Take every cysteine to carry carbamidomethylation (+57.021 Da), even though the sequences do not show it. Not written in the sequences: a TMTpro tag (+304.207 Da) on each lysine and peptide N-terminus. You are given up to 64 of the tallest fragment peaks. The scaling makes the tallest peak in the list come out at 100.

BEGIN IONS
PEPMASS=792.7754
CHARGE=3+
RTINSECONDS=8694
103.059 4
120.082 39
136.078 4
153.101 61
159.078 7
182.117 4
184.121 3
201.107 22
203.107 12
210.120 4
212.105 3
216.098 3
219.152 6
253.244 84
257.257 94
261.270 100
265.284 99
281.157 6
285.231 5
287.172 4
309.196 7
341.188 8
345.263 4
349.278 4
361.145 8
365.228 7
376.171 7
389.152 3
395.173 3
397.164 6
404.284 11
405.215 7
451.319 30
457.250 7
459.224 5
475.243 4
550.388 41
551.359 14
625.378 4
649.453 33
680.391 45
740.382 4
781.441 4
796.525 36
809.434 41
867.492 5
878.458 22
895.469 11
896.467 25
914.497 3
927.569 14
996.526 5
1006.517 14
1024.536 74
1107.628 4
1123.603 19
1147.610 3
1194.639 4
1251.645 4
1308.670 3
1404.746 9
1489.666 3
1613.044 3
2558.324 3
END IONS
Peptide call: VFEESQVAGTPMFVVK (0.99)
Precursor error: -0.5 ppm
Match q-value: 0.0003
Peptide ends: one end was not made by the enzyme
Interpreted peaks:
| m/z | ion |
|---|---|
| 451.319 | y1 |
| 550.388 | y2 |
| 649.453 | y3 |
| 796.525 | y4 |
| 927.569 | y5 |
| 404.284 | b1 |
| 551.359 | b2 |
| 680.391 | b3 |
| 809.434 | b4 |
| 896.467 | b5 |
| 1024.536 | b6 |
| 1123.603 | b7 |
| 1194.639 | b8 |
| 1251.645 | b9 |
| 878.458 | b5-H2O |
| 1006.517 | b6-H2O |
| 781.441 | a4 |
| 996.526 | a6 |
| 159.078 | GT internal |
| 216.098 | SQ internal |
| 376.171 | PMF internal |
| 120.082 | F immonium |

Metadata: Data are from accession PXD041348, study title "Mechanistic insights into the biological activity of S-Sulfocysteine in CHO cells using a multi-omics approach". Species sampled: Cricetulus griseus. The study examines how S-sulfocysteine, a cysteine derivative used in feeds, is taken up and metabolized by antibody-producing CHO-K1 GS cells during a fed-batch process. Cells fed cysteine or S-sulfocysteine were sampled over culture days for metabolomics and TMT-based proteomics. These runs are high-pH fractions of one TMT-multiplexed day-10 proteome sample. Conditions of this sample: run type: fraction series; strain: CHO-K1 GS; material: cells; extract: tryptic peptides, high pH reversed-phase fraction; fraction: fraction 3. Protein cleavage by trypsin. Which instrument? timsTOF Pro.